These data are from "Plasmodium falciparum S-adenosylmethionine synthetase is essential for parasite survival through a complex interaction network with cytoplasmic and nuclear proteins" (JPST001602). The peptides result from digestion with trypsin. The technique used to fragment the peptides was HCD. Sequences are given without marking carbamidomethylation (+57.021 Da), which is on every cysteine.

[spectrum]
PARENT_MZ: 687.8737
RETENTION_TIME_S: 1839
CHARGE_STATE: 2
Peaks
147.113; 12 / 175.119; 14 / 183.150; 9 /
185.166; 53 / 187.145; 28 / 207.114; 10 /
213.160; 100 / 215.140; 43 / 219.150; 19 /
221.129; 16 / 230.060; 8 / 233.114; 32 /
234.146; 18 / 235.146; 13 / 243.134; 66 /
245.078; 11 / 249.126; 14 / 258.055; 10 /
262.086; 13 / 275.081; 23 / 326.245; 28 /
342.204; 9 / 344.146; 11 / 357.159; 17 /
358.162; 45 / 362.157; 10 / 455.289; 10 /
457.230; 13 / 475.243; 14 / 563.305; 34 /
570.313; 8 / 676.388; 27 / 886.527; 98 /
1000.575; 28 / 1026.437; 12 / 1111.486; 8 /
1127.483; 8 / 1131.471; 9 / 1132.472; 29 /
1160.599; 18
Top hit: ITCNPIISLESK - 0.99
PTMs: only the fixed ones
Molecular formula: C59H103N15O20S
Mass error: +7.6 ppm
Matched intensity: 34%
Bonds covered: 7 of 11
Marked peaks: {"y(1) +K": 147.113, "y(2) +S": 234.146, "y(5) +SLE": 563.305, "y(6) +I": 676.388, "y(8) +PI": 886.527, "y(9) +N": 1000.575, "y(10) +C": 1160.599, "b(2) +IT": 215.140, "b(3)-H2O": 357.159, "a(2)": 187.145}